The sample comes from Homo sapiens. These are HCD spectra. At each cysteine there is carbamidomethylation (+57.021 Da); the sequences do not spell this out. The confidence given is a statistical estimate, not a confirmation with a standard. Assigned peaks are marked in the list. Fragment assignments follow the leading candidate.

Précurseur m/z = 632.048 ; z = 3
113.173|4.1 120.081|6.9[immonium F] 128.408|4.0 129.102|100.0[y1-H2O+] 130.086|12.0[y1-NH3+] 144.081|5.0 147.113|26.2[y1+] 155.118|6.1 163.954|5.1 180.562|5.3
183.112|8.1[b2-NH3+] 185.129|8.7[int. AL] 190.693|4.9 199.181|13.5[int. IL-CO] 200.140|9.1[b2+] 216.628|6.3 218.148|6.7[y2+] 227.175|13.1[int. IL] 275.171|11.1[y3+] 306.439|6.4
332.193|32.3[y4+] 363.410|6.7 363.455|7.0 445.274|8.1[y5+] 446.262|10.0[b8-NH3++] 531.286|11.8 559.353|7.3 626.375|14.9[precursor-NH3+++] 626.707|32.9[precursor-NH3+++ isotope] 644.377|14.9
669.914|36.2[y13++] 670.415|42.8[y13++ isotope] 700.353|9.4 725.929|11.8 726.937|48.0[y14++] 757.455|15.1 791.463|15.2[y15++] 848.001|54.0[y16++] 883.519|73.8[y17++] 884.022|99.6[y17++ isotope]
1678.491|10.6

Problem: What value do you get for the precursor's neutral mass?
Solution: Multiplying (m/z − 1.00728) by 3 gives a neutral mass of 1893.122 Da.

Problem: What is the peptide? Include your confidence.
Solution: KALENPVRPFLAILGGAK
Chance of being right: 0.99

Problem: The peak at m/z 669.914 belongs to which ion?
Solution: m/z 669.914, ion y13++, the last 13 residues (PVRPFLAILGGAK), charge 2+.